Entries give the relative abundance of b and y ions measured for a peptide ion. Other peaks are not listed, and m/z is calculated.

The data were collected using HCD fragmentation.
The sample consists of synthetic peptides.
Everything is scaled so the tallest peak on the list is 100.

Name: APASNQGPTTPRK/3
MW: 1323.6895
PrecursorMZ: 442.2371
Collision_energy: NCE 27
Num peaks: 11
147.113 10 y1
169.097 33 b2
240.134 13 b3
350.211 46 y6^2
400.267 26 y3
501.314 12 y4
543.289 47 y10^2
578.807 100 y11^2
627.333 54 y12^2
699.415 62 y6
756.436 29 y7

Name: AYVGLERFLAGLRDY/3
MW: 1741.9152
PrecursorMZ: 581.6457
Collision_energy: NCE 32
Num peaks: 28
182.081 3 y1
235.108 70 b2
283.650 1 y4^2
297.108 1 y2
312.161 1 y5^2
334.176 6 b3
347.680 1 y6^2
391.198 2 b4
395.216 1 b7^2
453.209 1 y3
468.751 1 b8^2
504.282 1 b5
525.293 1 b9^2
555.806 5 y9^2
620.328 9 y10^2
623.315 7 y5
633.324 1 b6
676.870 10 y11^2
694.352 10 y6
705.380 100 y12^2
754.915 87 y13^2
781.428 1 b14^2
789.425 1 b7
807.436 1 y7
836.446 5 y14^2
936.494 1 b8
954.504 1 y8
1049.578 1 b9

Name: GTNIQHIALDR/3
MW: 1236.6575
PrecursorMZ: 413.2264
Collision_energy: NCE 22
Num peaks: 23
159.076 13 b2
175.119 3 y1
202.119 1 y3^2
273.119 3 b3
290.146 1 y2
294.179 1 y5^2
326.164 1 b6^2
362.709 9 y6^2
382.706 1 b7^2
386.203 1 b4
403.230 7 y3
418.225 17 b8^2
426.738 13 y7^2
474.267 15 y4
483.280 22 y8^2
532.280 9 b10^2
540.301 100 y9^2
587.351 6 y5
590.825 1 y10^2
651.321 1 b6
724.410 6 y6
835.442 1 b8
852.469 4 y7

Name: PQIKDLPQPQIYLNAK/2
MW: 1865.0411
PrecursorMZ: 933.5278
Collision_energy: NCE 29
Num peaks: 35
147.113 5 y1
218.150 6 y2
226.119 76 b2
332.193 15 y3
339.203 40 b3
445.277 13 y4
460.764 1 b8^2
467.298 11 b4
573.319 6 b10^2
582.325 27 b5
608.340 25 y5
629.861 8 b11^2
695.409 59 b6
711.393 7 b12^2
721.424 6 y6
764.430 10 y13^2
767.935 2 b13^2
792.461 5 b7
820.972 20 y14^2
824.956 3 b14^2
860.475 6 b15^2
885.001 4 y15^2
920.520 27 b8
946.536 51 y8
1074.594 2 y9
1145.631 3 b10
1171.647 100 y10
1258.715 14 b11
1284.731 26 y11
1399.758 30 y12
1421.779 6 b12
1527.853 23 y13
1534.863 6 b13
1640.937 12 y14
1648.906 2 b14